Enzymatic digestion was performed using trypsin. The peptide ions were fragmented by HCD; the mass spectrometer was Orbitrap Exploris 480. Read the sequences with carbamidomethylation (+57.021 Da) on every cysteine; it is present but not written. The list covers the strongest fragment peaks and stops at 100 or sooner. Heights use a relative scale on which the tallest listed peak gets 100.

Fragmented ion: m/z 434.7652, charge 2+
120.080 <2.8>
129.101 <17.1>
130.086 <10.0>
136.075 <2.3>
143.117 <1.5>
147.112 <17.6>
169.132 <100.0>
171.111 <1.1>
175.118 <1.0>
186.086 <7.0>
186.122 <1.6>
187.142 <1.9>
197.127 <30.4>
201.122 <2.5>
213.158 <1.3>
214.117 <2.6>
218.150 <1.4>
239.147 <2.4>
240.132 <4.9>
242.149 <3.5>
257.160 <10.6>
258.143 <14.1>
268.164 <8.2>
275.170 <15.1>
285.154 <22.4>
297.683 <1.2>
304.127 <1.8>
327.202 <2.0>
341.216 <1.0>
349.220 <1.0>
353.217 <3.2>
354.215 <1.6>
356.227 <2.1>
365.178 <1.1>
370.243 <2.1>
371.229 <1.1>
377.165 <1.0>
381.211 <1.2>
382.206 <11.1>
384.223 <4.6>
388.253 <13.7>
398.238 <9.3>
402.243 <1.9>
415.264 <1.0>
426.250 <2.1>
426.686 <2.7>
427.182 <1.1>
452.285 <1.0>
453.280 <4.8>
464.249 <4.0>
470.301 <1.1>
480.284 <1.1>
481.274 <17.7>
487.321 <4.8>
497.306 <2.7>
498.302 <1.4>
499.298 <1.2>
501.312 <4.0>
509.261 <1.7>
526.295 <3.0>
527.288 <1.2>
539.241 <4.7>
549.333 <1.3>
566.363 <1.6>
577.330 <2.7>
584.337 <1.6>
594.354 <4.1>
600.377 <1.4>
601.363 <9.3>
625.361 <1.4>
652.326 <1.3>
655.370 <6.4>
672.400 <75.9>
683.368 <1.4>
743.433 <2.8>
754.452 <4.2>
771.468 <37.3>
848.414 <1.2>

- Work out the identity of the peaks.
  147.112 [y1 +K] | 275.170 [y2 +Q] | 388.253 [y3 +L] | 487.321 [y4 +V] | 601.363 [y5 +N] | 672.400 [y6 +A] | 771.468 [y7 +V] | 197.127 [b2 +PV] | 268.164 [b3 +A] | 382.206 [b4 +N] | 481.274 [b5 +V] | 594.354 [b6 +L] | 129.101 [y1-H2O] | 130.086 [y1-NH3] | 257.160 [y2-H2O] | 258.143 [y2-NH3] | 370.243 [y3-H2O] | 371.229 [y3-NH3] | 584.337 [y5-NH3] | 655.370 [y6-NH3] | 365.178 [b4-NH3] | 464.249 [b5-NH3] | 577.330 [b6-NH3] | 169.132 [a2] | 354.215 [a4] | 453.280 [a5] | 566.363 [a6] | 426.250 [precursor-NH3(2+)] | 143.117 [int(VA-CO)] | 171.111 [int(VA)] | 186.086 [int(AN)] | 186.122 [int(NV-CO)] | 213.158 [int(VL)] | 214.117 [int(NV)] | 242.149 [int(LQ)] | 285.154 [int(VAN)] | 327.202 [int(NVL)] | 341.216 [int(VLQ)] | 384.223 [int(VANV)] | 398.238 [int(ANVL)]

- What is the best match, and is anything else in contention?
  PVANVLQK
Probability: 99%

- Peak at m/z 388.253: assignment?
  Identity of m/z 388.253: y3 - the last 3 residues (LQK), charge 1+.

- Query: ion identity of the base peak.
  The ion a2 accounts for m/z 169.132: the first 2 residues (PV), charge 1+, minus CO.

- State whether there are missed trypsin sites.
  It has none.